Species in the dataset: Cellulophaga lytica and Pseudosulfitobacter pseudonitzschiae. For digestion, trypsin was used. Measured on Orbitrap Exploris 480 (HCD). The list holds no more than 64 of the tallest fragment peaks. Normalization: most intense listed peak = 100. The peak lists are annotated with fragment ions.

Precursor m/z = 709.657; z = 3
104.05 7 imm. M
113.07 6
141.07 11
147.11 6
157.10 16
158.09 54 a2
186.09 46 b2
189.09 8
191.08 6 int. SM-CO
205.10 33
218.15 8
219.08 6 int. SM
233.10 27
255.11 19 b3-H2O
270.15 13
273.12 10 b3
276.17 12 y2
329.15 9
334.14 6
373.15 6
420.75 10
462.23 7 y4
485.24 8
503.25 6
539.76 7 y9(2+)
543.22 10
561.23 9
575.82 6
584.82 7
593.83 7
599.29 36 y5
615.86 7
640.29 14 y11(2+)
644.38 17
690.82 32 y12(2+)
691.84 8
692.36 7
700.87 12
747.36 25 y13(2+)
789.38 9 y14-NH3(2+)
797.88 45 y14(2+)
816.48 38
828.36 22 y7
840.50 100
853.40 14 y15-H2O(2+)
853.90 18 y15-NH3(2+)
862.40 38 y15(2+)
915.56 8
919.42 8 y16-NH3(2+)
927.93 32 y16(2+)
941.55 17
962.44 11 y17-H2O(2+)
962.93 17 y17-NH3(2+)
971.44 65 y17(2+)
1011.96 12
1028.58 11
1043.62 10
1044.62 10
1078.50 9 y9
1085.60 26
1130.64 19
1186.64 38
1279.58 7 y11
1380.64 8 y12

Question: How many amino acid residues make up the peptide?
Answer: Peptide length = 19 residues.

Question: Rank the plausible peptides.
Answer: NASMETLTSNHINDHGETR
Probability: 99%
Likely co-fragmented peptide: STVSGAVPTLKETK (2+), giving y1 147.11, b2 189.09, b6 503.25, y7 816.48, y10 1043.62, y11 1130.64